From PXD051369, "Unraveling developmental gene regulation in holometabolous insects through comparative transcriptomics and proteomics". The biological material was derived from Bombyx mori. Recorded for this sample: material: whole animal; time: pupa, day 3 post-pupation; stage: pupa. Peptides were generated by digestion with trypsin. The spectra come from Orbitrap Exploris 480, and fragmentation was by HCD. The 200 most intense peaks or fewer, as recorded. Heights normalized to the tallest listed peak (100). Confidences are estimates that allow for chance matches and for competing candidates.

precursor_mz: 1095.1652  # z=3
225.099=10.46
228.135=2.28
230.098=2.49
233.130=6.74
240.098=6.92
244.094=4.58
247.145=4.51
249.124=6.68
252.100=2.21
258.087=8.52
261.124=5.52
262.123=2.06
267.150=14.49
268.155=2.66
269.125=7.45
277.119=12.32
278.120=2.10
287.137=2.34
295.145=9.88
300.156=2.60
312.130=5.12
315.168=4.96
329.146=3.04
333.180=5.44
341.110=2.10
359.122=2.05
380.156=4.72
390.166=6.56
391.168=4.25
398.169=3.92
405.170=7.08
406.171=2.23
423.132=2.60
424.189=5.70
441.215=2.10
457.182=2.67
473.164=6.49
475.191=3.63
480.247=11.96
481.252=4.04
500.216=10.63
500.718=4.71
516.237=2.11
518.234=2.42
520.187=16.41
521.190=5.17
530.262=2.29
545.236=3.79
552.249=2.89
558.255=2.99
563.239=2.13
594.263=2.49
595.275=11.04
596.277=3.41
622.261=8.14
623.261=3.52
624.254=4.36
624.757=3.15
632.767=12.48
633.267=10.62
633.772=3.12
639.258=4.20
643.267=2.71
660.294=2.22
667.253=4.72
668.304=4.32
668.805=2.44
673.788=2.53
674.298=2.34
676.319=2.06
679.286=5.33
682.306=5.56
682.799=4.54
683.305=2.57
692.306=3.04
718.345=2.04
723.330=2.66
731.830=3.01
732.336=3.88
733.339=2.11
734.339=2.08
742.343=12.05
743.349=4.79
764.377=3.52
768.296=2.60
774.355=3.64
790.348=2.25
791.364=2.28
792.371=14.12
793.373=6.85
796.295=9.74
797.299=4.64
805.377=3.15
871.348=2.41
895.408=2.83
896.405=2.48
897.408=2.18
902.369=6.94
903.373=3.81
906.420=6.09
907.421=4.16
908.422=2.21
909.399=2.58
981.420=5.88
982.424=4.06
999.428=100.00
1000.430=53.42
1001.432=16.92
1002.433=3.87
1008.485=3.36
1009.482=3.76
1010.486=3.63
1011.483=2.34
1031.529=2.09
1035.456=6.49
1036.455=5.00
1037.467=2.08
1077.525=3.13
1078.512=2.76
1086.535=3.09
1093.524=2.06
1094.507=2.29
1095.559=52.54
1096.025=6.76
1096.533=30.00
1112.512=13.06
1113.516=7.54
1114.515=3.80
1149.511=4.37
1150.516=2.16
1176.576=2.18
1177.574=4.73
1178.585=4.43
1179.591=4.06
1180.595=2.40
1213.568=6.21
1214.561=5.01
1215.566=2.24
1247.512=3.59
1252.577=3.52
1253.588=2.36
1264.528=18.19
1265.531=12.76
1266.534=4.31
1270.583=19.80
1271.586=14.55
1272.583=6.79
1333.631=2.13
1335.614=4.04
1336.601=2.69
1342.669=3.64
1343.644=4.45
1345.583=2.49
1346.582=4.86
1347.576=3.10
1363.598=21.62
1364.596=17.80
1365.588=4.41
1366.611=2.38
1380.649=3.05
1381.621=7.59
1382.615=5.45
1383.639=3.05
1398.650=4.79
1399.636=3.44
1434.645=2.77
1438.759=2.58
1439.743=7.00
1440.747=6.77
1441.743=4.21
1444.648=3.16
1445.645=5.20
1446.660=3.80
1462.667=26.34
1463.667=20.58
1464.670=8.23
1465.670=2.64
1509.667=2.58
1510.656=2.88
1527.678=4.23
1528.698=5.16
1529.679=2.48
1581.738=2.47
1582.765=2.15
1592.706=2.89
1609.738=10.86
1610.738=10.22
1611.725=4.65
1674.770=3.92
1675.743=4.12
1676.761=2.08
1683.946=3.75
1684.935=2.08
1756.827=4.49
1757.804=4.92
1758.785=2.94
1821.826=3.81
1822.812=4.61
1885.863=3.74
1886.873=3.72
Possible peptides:
1. SHSYFGLNENDVVFFEQGTLPC[Carbamidomethyl]FDFEGK - near certain
Mods: carbamidomethylation on C22 | Backbone bonds with an ion: 24 of 27 | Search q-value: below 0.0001 | Source protein: UDP-N-acetylglucosamine diphosphorylase (101746744, A0A089PRC4) | Measured neutral mass: 3282.474 Da
What each peak is: b2 = 225.099, int LN = 228.135, int NE = 244.094, int VF = 247.145, int FE-CO = 249.124, int FF-CO = 267.150, int FF-CO isotope = 268.155, int QGT-H2O = 269.125, int FE = 277.119, int FE isotope = 278.120, int QGT = 287.137, int FF = 295.145, b3 = 312.130, y3-H2O = 315.168, int NDV = 329.146, y3 = 333.180, int END-H2O = 341.110, int END = 359.122, int C[Carbamidomethyl]FD = 423.132, int FFE = 424.189, b4-H2O = 457.182, int NEND = 473.164, b4 = 475.191, y4 = 480.247, y4 isotope = 481.252, y8^2 = 500.216, y8^2 isotope = 500.718, b9^2 = 518.234, int PC[Carbamidomethyl]FD = 520.187, int PC[Carbamidomethyl]FD isotope = 521.190, int FFEQ = 552.249, y5 = 595.275, y5 isotope = 596.277, b5 = 622.261, b5 isotope = 623.261, b11-NH3^2 = 624.254, b11-NH3^2 isotope = 624.757, b11^2 = 632.767, b11^2 isotope = 633.267, b11^2 2nd isotope = 633.772, int PC[Carbamidomethyl]FDF = 667.253, b12-NH3^2 = 673.788, b6 = 679.286, b12^2 = 682.306, b13-NH3^2 = 723.330, b13^2 = 731.830, b13^2 isotope = 732.336, y6 = 742.343, y6 isotope = 743.349, a7 = 764.377, b7-H2O = 774.355, b7 = 792.371, b7 isotope = 793.373, int PC[Carbamidomethyl]FDFE = 796.295, int PC[Carbamidomethyl]FDFE isotope = 797.299, b14^2 = 805.377, y7 = 902.369, y7 isotope = 903.373, b8 = 906.420, b8 isotope = 907.421, b8 2nd isotope = 908.422, y8-H2O = 981.420, y8-H2O isotope = 982.424, y8 = 999.428, y8 isotope = 1000.430, y8 2nd isotope = 1001.432, y8 3rd isotope = 1002.433, b9 = 1035.456, b9 isotope = 1036.455, b9 2nd isotope = 1037.467, y9 = 1112.512, y9 isotope = 1113.516, y9 2nd isotope = 1114.515, b10 = 1149.511, b10 isotope = 1150.516, y10 = 1213.568, y10 isotope = 1214.561, y10 2nd isotope = 1215.566, b11-NH3 = 1247.512, y11-H2O = 1252.577, y11-H2O isotope = 1253.588, b11 = 1264.528, b11 isotope = 1265.531, b11 2nd isotope = 1266.534, y11 = 1270.583, y11 isotope = 1271.586, y11 2nd isotope = 1272.583, b23-NH3^2 = 1336.601, b12-H2O = 1345.583, b12-NH3 = 1346.582, b12-NH3 isotope = 1347.576, b12 = 1363.598, b12 isotope = 1364.596, b12 2nd isotope = 1365.588, y12-H2O = 1380.649, y12-NH3 = 1381.621, y12-NH3 isotope = 1382.615, y12 = 1398.650, b13-H2O = 1444.648, b13-NH3 = 1445.645, b13-NH3 isotope = 1446.660, b13 = 1462.667, b13 isotope = 1463.667, b13 2nd isotope = 1464.670, b13 3rd isotope = 1465.670, y13-H2O = 1509.667, y13-NH3 = 1510.656, y13 = 1527.678, a14 = 1581.738, b14-NH3 = 1592.706, b14 = 1609.738, b14 isotope = 1610.738, y14 = 1674.770, b15 = 1756.827, y15 = 1821.826, b16 = 1885.863, b16 isotope = 1886.873